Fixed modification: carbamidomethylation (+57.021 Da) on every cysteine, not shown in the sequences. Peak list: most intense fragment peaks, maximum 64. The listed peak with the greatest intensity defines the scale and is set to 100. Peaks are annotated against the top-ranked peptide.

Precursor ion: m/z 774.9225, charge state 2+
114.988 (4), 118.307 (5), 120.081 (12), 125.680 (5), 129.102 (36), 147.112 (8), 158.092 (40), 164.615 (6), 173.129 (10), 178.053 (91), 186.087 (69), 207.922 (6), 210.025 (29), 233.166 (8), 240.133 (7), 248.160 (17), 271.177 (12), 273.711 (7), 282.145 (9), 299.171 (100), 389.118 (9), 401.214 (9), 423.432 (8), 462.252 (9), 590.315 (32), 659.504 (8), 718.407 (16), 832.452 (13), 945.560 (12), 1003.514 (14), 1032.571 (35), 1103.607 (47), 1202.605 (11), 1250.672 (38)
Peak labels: 299.171 is b3, 186.087 is b2, 1103.607 is y11, 158.092 is a2, 1250.672 is y12, 129.102 is y1-H2O, 1032.571 is y10, 590.315 is y6, 248.160 is y2, 718.407 is y7, 832.452 is y8, 120.081 is Imm-F, 271.177 is a3, 1202.605 is b12, 282.145 is b3-NH3, 462.252 is y4, 147.112 is y1
Likeliest peptide: NALFASLNKGADVTK
Assignment confidence: 99%
Modifications: none
Molecular formula: C68H113N19O22
Precursor mass error: -0.2 ppm
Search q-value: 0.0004
Species: Salmo salar
Residues whose order the peaks leave open: N1-A2, S6-L7, G10-A11

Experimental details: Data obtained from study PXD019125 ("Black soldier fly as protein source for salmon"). Organism of origin: Salmo salar. For digestion, trypsin was used. Run on Q Exactive, fragmented with HCD.